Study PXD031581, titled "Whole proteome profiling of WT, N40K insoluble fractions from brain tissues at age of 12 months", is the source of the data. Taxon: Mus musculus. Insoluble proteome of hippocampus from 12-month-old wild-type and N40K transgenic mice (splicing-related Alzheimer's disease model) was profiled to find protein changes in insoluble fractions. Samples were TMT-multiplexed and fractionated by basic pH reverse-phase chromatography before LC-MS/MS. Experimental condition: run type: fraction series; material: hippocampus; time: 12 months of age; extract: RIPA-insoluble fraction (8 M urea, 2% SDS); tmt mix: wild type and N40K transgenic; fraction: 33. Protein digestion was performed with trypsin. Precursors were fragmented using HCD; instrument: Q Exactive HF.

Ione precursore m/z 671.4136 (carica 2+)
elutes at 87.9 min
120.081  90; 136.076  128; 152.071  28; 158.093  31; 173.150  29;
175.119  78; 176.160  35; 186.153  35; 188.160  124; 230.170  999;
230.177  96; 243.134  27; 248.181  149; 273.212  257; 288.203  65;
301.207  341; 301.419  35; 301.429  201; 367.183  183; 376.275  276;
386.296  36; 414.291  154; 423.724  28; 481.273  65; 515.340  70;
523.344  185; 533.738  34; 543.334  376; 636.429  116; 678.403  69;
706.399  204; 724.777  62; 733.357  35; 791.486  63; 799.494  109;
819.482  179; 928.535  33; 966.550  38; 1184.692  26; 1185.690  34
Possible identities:
  [TMT6plex]-ALEYIFK[TMT6plex]	about even
  [TMT6plex]-ALEYLFK[TMT6plex]	about even
I/L variants: identical fragment masses.
Peak annotations (best match):
m/z 376.275: y1
m/z 523.344: y2
m/z 636.429: y3
m/z 799.494: y4
m/z 928.535: y5
m/z 301.207: b1
m/z 414.291: b2
m/z 543.334: b3
m/z 706.399: b4
m/z 819.482: b5
m/z 966.550: b6
m/z 273.212: a1
m/z 386.296: a2
m/z 515.340: a3
m/z 678.403: a4
m/z 791.486: a5
m/z 243.134: LE internal
m/z 120.081: imm. F
m/z 136.076: imm. Y
m/z 230.170: tag ion